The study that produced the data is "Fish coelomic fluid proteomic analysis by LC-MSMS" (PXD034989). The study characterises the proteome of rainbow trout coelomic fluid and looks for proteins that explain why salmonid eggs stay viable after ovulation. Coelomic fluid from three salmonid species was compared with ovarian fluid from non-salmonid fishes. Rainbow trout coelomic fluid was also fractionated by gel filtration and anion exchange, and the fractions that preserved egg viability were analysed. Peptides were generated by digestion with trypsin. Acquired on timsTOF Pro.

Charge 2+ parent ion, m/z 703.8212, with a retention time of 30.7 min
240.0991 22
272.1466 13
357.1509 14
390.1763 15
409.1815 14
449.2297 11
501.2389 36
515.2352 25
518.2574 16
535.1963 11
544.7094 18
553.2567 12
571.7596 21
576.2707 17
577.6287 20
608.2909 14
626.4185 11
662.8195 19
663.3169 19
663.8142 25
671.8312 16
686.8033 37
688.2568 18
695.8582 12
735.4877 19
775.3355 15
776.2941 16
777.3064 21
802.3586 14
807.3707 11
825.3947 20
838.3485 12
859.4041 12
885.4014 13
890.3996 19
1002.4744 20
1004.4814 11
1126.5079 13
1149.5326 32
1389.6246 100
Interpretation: QEFLLM(ox)DHSDR
Confidence: 90%
Formula: C59H91N17O21S | Theoretical neutral mass: 1405.6296 Da | Cleavages seen: 4 of 10 | Protein match: VWFA domain-containing protein (A0A8C9XHF1) | Order not fixed by the main ion series: Q1-E2, M6-R11
Labelled peaks:
240.0991 22 b2-H2O
272.1466 13 unknown
357.1509 14 unknown
390.1763 15 unknown
409.1815 14 unknown
449.2297 11 unknown
501.2389 36 b4-NH3
515.2352 25 unknown
518.2574 16 b4
535.1963 11 unknown
544.7094 18 unknown
553.2567 12 unknown
571.7596 21 unknown
576.2707 17 unknown
577.6287 20 unknown
608.2909 14 unknown
626.4185 11 unknown
662.8195 19 unknown
663.3169 19 unknown
663.8142 25 unknown
671.8312 16 unknown
686.8033 37 unknown
688.2568 18 unknown
695.8582 12 unknown
735.4877 19 unknown
775.3355 15 unknown
776.2941 16 y6
777.3064 21 unknown
802.3586 14 unknown
807.3707 11 unknown
825.3947 20 unknown
838.3485 12 unknown
859.4041 12 unknown
885.4014 13 unknown
890.3996 19 unknown
1002.4744 20 y8
1004.4814 11 unknown
1126.5079 13 unknown
1149.5326 32 y9
1389.6246 100 unknown